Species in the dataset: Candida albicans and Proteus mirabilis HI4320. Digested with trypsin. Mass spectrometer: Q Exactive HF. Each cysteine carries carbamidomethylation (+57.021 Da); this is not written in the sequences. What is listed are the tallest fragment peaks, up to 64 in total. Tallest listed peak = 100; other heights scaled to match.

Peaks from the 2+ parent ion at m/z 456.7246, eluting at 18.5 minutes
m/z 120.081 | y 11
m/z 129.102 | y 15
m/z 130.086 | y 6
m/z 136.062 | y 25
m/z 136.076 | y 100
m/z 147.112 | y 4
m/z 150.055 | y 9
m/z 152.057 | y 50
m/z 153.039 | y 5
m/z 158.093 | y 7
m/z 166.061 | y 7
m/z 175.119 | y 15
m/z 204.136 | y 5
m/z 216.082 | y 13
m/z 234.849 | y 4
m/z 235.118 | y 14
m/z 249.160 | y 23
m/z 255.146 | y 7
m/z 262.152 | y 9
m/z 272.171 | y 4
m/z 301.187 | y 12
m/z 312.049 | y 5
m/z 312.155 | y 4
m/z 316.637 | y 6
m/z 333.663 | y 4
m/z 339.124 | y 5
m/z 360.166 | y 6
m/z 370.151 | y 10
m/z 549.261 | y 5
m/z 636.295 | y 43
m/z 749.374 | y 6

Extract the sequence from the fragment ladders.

Precursor: m/z 456.7246; charge: 2+; neutral mass: 911.435 Da.

The y-ion series, read from the C-terminus, with a start of 19.018 (water plus a proton):
y1 175.119: +156.101 = R
y2 262.152: +87.033 = S
y? 549.261: +287.109 = perhaps T + W (order unknown)
y? 636.295: +87.034 = S
y? 749.374: +113.079 = L/I
Remaining mass between the last y ion and MH+: 163.07 = Y

From these steps alone: YLS<gap 287.109>SR. L stands for leucine or isoleucine, which have the same mass.

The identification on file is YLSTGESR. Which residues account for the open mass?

287.109 = TGE (calculated 287.112)
Calculated mass 911.435 Da; observed 911.435 Da.

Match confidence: 0.99
Ion assignments:
175.119 y1
262.152 y2
549.261 y5
636.295 y6
749.374 y7
158.093 y1-NH3
249.160 a2
136.076 immonium Y